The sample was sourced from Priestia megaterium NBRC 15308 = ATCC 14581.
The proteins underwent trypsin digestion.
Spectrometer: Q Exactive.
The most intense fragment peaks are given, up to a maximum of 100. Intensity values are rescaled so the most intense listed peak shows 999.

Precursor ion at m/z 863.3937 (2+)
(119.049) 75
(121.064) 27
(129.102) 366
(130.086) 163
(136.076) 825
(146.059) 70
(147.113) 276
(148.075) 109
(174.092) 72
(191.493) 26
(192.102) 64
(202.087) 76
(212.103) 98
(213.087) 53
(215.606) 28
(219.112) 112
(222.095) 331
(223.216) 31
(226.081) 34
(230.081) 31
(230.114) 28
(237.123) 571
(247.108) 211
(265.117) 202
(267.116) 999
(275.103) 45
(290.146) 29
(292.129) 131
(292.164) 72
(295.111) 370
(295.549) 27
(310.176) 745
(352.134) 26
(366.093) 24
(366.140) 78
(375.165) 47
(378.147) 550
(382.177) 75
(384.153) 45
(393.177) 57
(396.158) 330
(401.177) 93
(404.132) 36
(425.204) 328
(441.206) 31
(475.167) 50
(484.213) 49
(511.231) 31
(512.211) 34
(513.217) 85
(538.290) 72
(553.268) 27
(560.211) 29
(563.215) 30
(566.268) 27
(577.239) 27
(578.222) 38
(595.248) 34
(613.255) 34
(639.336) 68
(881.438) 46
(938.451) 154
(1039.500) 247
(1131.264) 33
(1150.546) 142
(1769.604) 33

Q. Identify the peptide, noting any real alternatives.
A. MYTYQTGNQTIDYK
Match probability: 99%

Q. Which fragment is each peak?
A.
129.102,y1-18
130.086,y1-17
136.076,immonium Y
147.113,y1
212.103,int QT-18
230.114,int QT
237.123,int YT-28
247.108,int YT-18
265.117,int YT
267.116,a2
292.129,int YQ
292.164,y2-18
295.111,b2
310.176,y2
375.165,int TYQ-18
378.147,b3-18
393.177,int TYQ
396.158,b3
401.177,int QTGN
425.204,y3
538.290,y4
639.336,y5
881.438,y7
938.451,y8
1039.500,y9
1150.546,y10-17